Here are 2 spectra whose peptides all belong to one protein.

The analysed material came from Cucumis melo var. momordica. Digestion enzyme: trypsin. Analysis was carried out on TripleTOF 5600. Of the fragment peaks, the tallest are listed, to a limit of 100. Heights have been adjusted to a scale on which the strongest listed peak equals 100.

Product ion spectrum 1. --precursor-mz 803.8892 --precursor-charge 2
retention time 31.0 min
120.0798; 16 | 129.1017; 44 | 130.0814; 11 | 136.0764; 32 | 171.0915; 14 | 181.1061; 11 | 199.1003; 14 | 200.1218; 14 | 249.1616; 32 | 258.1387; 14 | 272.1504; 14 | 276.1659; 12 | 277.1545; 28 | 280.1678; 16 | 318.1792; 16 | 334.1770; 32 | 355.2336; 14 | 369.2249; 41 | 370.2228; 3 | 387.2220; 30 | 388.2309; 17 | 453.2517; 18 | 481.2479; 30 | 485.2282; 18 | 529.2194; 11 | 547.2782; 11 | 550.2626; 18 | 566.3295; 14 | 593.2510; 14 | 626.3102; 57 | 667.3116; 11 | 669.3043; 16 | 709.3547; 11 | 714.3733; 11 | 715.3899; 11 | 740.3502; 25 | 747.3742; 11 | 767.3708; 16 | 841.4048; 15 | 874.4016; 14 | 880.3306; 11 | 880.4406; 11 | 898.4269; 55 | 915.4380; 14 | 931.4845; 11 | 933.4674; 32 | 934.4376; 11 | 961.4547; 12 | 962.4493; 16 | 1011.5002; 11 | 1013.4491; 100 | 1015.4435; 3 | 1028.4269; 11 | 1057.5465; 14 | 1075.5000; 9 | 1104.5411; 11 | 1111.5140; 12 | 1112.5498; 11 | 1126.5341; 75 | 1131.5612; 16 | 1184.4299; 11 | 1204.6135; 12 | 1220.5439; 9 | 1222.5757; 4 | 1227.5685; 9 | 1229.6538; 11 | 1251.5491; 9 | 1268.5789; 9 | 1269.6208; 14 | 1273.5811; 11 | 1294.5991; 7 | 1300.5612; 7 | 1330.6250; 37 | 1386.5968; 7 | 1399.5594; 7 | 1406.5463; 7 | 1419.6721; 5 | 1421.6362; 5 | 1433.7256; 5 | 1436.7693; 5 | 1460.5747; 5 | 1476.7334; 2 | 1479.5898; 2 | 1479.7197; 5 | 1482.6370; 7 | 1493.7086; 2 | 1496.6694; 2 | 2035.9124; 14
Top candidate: LYGFIDGTNPC[Carbamidomethyl]PPR (0.99)
Peak labels: y(3) (369.2249), y(5) (626.3102), y(6) (740.3502), y(7) (841.4048), y(8) (898.4269), y(9) (1013.4491), y(10) (1126.5341), y(11) (1273.5811), y(12) (1330.6250), y(13) (1493.7086), b(2) (277.1545), b(3) (334.1770), b(4) (481.2479), b(6) (709.3547), b(11)-H2O (1220.5439), a(2) (249.1616), a(4) (453.2517), internal GFI (318.1792), F immonium (120.0798), Y immonium (136.0764)

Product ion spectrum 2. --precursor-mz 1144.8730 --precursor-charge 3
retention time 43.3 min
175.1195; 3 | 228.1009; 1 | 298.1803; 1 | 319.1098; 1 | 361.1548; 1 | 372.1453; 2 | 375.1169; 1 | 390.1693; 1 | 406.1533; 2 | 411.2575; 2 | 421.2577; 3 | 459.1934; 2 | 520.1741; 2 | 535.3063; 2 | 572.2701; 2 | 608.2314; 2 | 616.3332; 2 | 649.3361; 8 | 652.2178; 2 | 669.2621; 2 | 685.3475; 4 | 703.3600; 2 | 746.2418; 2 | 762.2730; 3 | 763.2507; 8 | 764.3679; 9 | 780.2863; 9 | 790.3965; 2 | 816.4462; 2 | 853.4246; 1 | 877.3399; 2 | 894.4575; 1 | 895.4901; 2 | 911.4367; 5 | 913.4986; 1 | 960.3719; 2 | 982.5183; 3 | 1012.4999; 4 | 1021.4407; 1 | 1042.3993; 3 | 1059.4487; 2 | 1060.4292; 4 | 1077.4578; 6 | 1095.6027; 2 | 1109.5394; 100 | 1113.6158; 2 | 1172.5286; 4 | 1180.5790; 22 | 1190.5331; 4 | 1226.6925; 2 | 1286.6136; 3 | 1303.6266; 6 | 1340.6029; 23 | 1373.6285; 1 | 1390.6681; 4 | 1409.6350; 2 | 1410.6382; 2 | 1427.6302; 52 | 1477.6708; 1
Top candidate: GDDSYNQPTVLLSSSQSLLSC[Carbamidomethyl]APTFDNNFVR (0.99)
Peak labels: y(1) (175.1195), y(3) (421.2577), y(4) (535.3063), y(5) (649.3361), y(6) (764.3679), y(7) (911.4367), y(8) (1012.4999), y(9) (1109.5394), y(10) (1180.5790), y(11) (1340.6029), y(12) (1427.6302), b(4) (375.1169), b(6) (652.2178), b(7) (780.2863), b(8) (877.3399), b(10) (1077.4578), b(11) (1190.5331), b(12) (1303.6266), b(13) (1390.6681), b(14) (1477.6708), y(12)-H2O (1409.6350), y(12)-NH3 (1410.6382), b(5)-H2O (520.1741), b(7)-H2O (762.2730), b(7)-NH3 (763.2507), b(9)-H2O (960.3719), b(10)-H2O (1059.4487), b(10)-NH3 (1060.4292), b(11)-H2O (1172.5286), b(12)-NH3 (1286.6136), b(13)-NH3 (1373.6285), internal SC[Carbamidomethyl]A (319.1098), internal LSC[Carbamidomethyl] (361.1548)

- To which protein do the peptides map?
  T4.5 (E5676_scaffold106G001120, A0A5D3CLI6).

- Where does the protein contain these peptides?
  LYGFIDGTNPCPPR (55-68), GDDSYNQPTVLLSSSQSLLSCAPTFDNNFVR (229-259).

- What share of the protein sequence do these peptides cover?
  Residue count: 45 covered of 475 total (9%).